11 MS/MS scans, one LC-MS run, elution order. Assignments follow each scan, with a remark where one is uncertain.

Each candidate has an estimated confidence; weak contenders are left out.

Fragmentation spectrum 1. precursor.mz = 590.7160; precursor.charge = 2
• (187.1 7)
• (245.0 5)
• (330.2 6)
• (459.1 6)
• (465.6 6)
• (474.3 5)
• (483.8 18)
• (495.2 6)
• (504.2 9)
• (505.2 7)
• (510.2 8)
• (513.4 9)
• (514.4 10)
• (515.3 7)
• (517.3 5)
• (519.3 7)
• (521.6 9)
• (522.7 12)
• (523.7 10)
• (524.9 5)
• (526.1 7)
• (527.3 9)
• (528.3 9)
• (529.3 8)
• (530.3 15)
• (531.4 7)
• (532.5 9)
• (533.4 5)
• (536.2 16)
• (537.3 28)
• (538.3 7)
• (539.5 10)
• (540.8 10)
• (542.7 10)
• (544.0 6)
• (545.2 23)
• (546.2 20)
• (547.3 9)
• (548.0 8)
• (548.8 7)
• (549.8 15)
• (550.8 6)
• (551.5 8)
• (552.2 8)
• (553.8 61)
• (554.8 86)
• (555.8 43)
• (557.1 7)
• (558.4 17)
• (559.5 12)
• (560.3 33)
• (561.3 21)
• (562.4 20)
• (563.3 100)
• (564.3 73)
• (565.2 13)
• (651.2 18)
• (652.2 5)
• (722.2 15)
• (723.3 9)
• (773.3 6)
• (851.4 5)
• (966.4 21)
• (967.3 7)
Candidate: DVDEAY(ph)M(ox)NK [90%]
PTMs: phosphorylation on Y6 and oxidation on M7; Cleavages seen: 5 of 8; From protein: Keratin, type II cytoskeletal 8 (KRT8, P05787)
Explained peaks: 187.1 (a2), 330.2 (b3), 459.1 (b4), 483.8 (y7++), 530.3 (b5), 651.2 (y4), 652.2 (y4 isotope), 722.2 (y5), 723.3 (y5 isotope), 773.3 (b6), 851.4 (y6), 966.4 (y7), 967.3 (y7 isotope)

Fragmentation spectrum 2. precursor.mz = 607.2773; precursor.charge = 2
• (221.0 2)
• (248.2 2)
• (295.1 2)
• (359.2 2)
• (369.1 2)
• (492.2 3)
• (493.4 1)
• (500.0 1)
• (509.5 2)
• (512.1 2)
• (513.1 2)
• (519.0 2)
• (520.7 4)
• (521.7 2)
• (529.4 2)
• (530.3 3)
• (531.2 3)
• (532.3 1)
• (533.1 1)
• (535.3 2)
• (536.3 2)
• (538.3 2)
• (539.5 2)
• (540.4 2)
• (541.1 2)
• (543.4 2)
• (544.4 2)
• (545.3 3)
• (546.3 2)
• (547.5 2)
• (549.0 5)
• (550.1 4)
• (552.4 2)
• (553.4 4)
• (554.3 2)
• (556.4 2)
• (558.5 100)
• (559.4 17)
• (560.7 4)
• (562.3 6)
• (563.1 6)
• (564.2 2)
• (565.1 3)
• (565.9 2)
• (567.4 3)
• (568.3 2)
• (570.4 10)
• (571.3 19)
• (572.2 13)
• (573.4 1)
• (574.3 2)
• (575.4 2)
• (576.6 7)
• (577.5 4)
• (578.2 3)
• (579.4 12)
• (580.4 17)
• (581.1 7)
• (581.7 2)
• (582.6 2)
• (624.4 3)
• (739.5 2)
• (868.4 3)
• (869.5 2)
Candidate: RVALS(ph)DDETK [98%]
PTMs: phosphorylation on S5; Cleavages seen: 2 of 9; From protein: DNA polymerase delta subunit 3 (POLD3, Q15054)
Explained peaks: 248.2 (y2), 492.2 (y4), 493.4 (y4 isotope), 558.5 (prec-H3PO4++), 579.4 (a5), 624.4 (b6-H3PO4), 868.4 (b8-H3PO4), 869.5 (b8-H3PO4 isotope)

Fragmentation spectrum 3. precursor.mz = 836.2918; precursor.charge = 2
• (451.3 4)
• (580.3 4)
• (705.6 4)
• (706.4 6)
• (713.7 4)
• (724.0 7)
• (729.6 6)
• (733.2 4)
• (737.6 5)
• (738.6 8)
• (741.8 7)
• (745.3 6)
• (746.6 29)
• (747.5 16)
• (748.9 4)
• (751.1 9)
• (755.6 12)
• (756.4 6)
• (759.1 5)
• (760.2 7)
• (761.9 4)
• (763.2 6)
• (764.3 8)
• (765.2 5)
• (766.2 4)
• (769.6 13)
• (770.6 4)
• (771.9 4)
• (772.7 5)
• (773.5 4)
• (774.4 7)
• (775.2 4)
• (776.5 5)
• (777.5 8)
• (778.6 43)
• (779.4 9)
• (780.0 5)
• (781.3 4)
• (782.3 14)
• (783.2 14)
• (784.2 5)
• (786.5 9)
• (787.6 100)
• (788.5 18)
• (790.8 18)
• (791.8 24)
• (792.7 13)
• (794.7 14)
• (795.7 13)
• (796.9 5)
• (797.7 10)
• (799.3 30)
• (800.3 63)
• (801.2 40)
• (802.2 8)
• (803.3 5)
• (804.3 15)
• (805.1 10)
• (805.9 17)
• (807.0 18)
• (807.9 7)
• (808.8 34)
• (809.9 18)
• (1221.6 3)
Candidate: HTDDEM(ox)T(ph)GY(ph)VATR [45%]; HT(ph)DDEM(ox)TGY(ph)VATR [25%]; HTDDEM(ox)TGY(ph)VAT(ph)R [10%]
The doubt is over which residue is modified.
Explained peaks, assuming the first: 580.3 (b5-H2O), 745.3 (b6), 746.6 (y6), 747.5 (y6 isotope), 787.6 (prec-H3PO4++)

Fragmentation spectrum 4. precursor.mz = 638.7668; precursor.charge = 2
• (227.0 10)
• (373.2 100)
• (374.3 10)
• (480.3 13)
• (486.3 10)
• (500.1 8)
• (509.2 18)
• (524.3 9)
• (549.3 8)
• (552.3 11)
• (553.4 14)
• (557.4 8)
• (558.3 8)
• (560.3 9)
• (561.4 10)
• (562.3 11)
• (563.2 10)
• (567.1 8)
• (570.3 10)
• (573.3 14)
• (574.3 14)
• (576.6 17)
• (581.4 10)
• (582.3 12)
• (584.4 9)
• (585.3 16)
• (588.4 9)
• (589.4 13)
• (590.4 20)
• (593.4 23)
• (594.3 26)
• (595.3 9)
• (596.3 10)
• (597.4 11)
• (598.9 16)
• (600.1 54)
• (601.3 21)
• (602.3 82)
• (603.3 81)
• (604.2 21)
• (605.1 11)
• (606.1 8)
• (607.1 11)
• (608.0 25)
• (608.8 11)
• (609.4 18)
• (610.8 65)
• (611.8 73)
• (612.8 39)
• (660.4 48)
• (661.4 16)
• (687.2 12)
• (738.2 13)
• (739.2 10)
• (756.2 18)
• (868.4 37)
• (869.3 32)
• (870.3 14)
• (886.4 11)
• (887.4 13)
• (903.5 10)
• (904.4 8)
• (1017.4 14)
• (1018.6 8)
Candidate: QMNY(ph)SSLPEK [99%]
PTMs: phosphorylation on Y4; Cleavages seen: 6 of 9; From protein: Ras-related protein Rap-2c (RAP2C, Q9Y3L5)
Explained peaks: 373.2 (y3), 486.3 (y4), 509.2 (y8++), 573.3 (y5), 600.1 (b4-NH3), 601.3 (b4-NH3 isotope), 660.4 (y6), 661.4 (y6 isotope), 687.2 (b5-NH3), 886.4 (b7-H2O or y7-NH3), 903.5 (y7), 1017.4 (y8), 1018.6 (y8 isotope)

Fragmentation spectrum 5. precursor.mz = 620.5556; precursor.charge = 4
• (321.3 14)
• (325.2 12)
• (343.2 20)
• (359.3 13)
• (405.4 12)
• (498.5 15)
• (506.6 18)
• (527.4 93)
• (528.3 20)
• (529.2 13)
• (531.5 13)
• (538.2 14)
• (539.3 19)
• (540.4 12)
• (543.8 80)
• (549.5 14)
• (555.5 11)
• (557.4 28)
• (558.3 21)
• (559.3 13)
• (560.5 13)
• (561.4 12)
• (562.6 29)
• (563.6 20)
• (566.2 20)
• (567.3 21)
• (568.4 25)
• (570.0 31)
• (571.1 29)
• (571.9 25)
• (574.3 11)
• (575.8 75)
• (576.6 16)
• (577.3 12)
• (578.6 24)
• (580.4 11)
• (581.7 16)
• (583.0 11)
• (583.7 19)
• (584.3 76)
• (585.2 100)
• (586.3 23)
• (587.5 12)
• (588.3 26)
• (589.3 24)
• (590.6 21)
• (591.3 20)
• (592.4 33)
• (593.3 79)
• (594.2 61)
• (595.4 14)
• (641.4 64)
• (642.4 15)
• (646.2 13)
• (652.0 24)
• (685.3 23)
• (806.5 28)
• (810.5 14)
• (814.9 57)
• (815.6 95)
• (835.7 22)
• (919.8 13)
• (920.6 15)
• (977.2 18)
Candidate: RPAGSVQNPVY(ph)HNQPLNPAPSR [90%]
PTMs: phosphorylation on Y11; Cleavages seen: 7 of 21; From protein: Epidermal growth factor receptor (EGFR, P00533)
Explained peaks: 325.2 (b3), 359.3 (y3), 527.4 (y5), 528.3 (y5 isotope), 543.8 (b14+++), 568.4 (b6), 641.4 (y6), 642.4 (y6 isotope), 810.5 (b8), 814.9 (b14++), 835.7 (y14++), 977.2 (b17++)

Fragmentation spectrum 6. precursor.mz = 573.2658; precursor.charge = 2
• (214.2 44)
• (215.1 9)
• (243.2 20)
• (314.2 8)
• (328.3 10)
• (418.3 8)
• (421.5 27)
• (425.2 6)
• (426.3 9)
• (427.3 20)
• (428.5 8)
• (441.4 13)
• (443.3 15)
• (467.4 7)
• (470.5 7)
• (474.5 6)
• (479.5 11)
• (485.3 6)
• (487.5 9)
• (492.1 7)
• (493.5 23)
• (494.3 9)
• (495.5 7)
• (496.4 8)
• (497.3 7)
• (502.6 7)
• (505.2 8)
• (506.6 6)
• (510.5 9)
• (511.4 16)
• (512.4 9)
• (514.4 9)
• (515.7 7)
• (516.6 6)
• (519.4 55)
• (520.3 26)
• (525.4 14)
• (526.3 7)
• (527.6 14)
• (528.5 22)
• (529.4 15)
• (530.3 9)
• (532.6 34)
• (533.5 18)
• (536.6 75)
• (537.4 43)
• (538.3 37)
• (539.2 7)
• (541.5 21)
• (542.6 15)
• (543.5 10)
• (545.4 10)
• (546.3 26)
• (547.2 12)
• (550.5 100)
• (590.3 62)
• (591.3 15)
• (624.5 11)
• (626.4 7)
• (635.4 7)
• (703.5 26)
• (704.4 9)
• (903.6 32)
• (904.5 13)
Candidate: LEAEIATY(ph)R [90%]; LEAEIAT(ph)YR [5%]
The doubt is over which residue is modified.
PTMs: phosphorylation on Y8; Cleavages seen: 6 of 8; From protein: Keratin, type I cytoskeletal 18 (KRT18, P05783)
Explained peaks, assuming the first: 243.2 (b2), 314.2 (b3), 418.3 (y2), 425.2 (b4-H2O), 443.3 (b4), 519.4 (y3), 520.3 (y3 isotope), 590.3 (y4), 591.3 (y4 isotope), 703.5 (y5), 704.4 (y5 isotope), 903.6 (y7), 904.5 (y7 isotope)

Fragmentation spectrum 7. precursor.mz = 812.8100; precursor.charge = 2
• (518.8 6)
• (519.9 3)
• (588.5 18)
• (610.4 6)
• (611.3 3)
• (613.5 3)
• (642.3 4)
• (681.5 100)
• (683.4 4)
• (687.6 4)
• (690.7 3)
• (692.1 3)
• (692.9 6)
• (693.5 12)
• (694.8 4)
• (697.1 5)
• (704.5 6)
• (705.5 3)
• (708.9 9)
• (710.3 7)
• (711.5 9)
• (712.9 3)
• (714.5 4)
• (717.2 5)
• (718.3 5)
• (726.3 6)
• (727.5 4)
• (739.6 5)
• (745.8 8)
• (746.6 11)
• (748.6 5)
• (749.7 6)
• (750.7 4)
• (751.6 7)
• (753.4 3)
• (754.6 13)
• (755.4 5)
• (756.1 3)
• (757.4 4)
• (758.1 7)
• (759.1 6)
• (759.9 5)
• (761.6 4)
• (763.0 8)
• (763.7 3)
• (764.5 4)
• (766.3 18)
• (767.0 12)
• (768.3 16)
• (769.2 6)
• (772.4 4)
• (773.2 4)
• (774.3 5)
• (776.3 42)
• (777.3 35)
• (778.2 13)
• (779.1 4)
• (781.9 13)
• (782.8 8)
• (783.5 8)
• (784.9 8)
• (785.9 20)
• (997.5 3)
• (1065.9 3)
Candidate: AGM(ox)TSS(ph)PDATTGQTFG [30%]; AGM(ox)TS(ph)SPDATTGQTFG [10%]; AGM(ox)TSSPDAT(ph)TGQTFG [10%]; AGM(ox)TSSPDATTGQT(ph)FG [5%]
The doubt is over which residue is modified.
Explained peaks, assuming the first: 610.4 (y6), 693.5 (y7-H2O), 710.3 (b7-H2O), 711.5 (y7), 764.5 (y8-H2O), 997.5 (b10-H2O)

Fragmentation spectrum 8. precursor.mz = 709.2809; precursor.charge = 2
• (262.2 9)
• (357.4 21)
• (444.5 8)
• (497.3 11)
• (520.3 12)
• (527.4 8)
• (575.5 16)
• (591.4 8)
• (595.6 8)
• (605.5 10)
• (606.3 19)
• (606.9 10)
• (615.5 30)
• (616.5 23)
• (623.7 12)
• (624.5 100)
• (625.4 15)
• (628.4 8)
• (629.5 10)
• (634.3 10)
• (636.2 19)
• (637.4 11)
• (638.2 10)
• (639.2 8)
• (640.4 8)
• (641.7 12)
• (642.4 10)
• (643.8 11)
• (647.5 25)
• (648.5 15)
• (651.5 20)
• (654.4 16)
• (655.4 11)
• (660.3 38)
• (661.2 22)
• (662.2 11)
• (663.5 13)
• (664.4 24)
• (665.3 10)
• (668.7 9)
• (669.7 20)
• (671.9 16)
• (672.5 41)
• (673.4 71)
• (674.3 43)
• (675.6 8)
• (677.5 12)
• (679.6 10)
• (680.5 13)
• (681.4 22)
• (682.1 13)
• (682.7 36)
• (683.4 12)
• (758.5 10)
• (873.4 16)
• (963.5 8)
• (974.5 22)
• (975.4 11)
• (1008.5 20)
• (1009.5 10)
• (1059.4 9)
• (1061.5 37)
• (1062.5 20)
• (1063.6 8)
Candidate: GLWSTDS(ph)AEEDK [98%]
PTMs: phosphorylation on S7; Cleavages seen: 8 of 11; From protein: M-phase phosphoprotein 8 (MPHOSPH8, Q99549)
Explained peaks: 262.2 (y2), 357.4 (b3), 444.5 (b4), 520.3 (y4), 527.4 (b5-H2O), 591.4 (y5), 624.5 (y10++), 660.3 (prec-H3PO4++), 758.5 (y6), 873.4 (y7), 963.5 (y9-H3PO4), 974.5 (y8), 975.4 (y8 isotope), 1061.5 (y9), 1062.5 (y9 isotope)

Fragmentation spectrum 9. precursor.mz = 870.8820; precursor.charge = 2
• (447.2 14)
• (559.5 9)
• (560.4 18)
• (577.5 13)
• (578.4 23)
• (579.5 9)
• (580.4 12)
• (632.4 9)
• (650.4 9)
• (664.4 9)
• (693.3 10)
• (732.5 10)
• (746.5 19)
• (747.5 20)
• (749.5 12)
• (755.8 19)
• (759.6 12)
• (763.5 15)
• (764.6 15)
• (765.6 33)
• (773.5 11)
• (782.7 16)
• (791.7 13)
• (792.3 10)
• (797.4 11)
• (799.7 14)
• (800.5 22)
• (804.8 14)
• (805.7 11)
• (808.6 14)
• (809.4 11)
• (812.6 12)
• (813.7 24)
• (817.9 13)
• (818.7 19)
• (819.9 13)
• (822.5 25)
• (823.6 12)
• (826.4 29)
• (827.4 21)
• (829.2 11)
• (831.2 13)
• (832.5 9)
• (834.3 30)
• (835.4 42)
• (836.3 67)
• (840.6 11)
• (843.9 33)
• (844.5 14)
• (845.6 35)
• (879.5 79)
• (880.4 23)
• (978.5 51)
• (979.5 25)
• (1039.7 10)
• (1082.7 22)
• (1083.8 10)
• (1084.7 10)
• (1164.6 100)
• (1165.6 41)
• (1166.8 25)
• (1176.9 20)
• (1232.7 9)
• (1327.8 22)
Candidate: VLNSYWVGEDSTY(ph)K [90%]; VLNSYWVGEDS(ph)TYK [5%]
The doubt is over which residue is modified.
PTMs: phosphorylation on Y13; Cleavages seen: 7 of 13; From protein: Large ribosomal subunit protein eL15 (RPL15, P61313)
Explained peaks, assuming the first: 560.4 (b5-NH3 or y4-H2O), 577.5 (b5), 578.4 (y4), 579.5 (y4 isotope), 664.4 (y10++), 693.3 (y5), 746.5 (b6-NH3), 763.5 (b6), 822.5 (y6), 823.6 (y6 isotope), 844.5 (b7-H2O), 845.6 (b7-NH3), 879.5 (y7), 880.4 (y7 isotope), 978.5 (y8), 979.5 (y8 isotope), 1164.6 (y9), 1165.6 (y9 isotope), 1232.7 (b11-H2O), 1327.8 (y10)

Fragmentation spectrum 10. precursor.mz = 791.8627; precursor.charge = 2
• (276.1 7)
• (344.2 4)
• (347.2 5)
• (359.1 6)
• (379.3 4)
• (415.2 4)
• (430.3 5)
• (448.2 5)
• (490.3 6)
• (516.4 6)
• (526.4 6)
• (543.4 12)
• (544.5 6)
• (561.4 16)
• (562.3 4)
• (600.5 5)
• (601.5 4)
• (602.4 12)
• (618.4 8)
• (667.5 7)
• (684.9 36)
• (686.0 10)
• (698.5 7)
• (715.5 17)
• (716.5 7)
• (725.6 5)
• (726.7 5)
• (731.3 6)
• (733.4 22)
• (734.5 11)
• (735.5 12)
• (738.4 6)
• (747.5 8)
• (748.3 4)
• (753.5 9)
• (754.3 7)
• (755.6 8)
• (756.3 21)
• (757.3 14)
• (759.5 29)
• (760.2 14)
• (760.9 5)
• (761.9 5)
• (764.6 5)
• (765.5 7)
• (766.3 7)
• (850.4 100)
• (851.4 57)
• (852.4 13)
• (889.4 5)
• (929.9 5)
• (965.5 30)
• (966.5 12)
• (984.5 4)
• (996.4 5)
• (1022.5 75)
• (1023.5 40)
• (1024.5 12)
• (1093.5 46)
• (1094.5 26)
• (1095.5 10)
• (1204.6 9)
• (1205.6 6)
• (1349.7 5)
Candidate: LTFQAGDPY(ph)YISK [60%]; LTFQAGDPYY(ph)ISK [35%]
The doubt is over which residue is modified.
From protein: DNA (cytosine-5)-methyltransferase 3A (DNMT3A, Q9Y6K1)
Explained peaks, assuming the first: 344.2 (b3-H2O), 347.2 (y3), 490.3 (b4), 543.4 (b5-H2O), 561.4 (b5), 562.3 (b5 isotope), 600.5 (b6-H2O), 602.4 (y10-H2O++), 618.4 (b6), 684.9 (y11++), 715.5 (b7-H2O), 733.4 (b7), 734.5 (b7 isotope), 735.5 (y12++), 753.5 (y5), 850.4 (y6), 851.4 (y6 isotope), 965.5 (y7), 966.5 (y7 isotope), 1022.5 (y8), 1023.5 (y8 isotope), 1093.5 (y9), 1094.5 (y9 isotope), 1204.6 (y10-NH3), 1205.6 (y10-NH3 isotope), 1349.7 (b11)

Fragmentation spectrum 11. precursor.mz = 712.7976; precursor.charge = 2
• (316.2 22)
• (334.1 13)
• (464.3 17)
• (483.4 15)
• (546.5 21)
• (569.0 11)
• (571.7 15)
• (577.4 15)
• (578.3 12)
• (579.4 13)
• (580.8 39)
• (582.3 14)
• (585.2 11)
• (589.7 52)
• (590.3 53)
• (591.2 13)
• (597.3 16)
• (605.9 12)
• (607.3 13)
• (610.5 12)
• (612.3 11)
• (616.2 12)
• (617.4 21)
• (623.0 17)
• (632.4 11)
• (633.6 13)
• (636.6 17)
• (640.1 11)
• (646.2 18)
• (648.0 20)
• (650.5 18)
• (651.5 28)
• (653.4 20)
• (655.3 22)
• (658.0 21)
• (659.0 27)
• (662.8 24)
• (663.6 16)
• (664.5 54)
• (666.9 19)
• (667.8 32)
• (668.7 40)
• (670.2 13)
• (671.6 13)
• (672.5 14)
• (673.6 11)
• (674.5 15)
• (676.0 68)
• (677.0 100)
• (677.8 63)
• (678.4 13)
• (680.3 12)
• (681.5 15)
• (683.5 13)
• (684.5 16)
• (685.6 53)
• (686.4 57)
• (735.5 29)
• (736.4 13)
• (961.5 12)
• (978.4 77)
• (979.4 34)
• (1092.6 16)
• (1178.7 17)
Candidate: DMSLY(ph)ASLTSEK [80%]; DMSLYAS(ph)LTSEK [10%]
The doubt is over which residue is modified.
From protein: Microtubule-associated protein 1B (MAP1B, P46821)
Explained peaks, assuming the first: 316.2 (b3-H2O), 334.1 (b3), 464.3 (y4), 546.5 (y9++), 577.4 (y5), 589.7 (y10++), 664.5 (y6), 735.5 (y7), 736.4 (y7 isotope), 961.5 (b8), 978.4 (y8), 979.4 (y8 isotope), 1178.7 (y10)

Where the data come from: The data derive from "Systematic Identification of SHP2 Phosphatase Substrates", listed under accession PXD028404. This sample is of Homo sapiens origin. Sample details: strain: HEK293 SHP2 knockout; material: cells; genotype: SHP2 C459S/D425A substrate-trapping mutant; treatment: EGF; extract: global, PT66 phosphotyrosine antibody and PolyMAC enrichment. Digestion of the proteins employed trypsin. Acquisition details: instrument LTQ Orbitrap Velos, fragmentation CID. Fragments were measured at unit resolution, so match them within 0.5 m/z.